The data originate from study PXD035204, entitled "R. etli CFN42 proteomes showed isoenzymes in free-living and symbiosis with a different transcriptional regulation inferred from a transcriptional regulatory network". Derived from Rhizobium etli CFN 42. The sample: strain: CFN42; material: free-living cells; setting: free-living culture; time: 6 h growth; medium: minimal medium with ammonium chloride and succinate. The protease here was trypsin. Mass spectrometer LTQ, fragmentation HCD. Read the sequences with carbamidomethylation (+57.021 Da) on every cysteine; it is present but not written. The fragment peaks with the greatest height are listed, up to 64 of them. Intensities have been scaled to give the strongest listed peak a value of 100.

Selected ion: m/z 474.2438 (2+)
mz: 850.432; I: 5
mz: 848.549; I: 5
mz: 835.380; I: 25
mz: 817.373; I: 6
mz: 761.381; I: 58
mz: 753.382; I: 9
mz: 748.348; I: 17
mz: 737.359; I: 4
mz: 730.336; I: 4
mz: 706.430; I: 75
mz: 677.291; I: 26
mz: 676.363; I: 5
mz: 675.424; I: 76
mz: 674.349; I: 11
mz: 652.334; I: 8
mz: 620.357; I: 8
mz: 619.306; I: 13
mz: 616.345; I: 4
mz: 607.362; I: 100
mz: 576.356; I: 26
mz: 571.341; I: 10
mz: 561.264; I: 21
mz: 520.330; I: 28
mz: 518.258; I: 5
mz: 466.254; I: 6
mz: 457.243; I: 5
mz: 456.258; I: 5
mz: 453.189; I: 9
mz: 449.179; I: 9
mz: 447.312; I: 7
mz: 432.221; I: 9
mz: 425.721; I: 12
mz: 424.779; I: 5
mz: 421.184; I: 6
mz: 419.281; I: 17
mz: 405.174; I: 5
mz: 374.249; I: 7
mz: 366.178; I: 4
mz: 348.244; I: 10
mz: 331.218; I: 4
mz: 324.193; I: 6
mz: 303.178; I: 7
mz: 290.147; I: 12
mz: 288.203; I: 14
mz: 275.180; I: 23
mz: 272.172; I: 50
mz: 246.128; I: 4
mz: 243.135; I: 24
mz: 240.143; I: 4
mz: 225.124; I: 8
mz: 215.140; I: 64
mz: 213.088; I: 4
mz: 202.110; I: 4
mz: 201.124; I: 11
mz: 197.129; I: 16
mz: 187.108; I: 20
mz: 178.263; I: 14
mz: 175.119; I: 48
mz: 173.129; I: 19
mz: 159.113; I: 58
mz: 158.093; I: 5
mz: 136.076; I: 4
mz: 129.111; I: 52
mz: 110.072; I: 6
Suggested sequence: SVSLEEAGR
Certainty: 99%
Modifications: none
Calculated monoisotopic mass: 946.4720 Da
Error: +1.1 ppm
Bond coverage: 6 of 8
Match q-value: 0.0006
Protein: Hypothetical conserved membrane protein (RHE_CH04106, Q2K2T7)
Residues: 396-404
Neutral mass: 946.473 Da
Annotated peaks:
- 175.119: y1
- 303.178: y3
- 432.221: y4
- 561.264: y5
- 674.349: y6
- 761.381: y7
- 187.108: b2
- 158.093: y1-17
- 159.113: a2
Apparently also in the isolation window: LSETLDDR/2 at m/z 474.74, with b2 201.124, y2 290.147, y3 405.174, y4 518.258, y5 619.306, y6 748.348, y7 835.380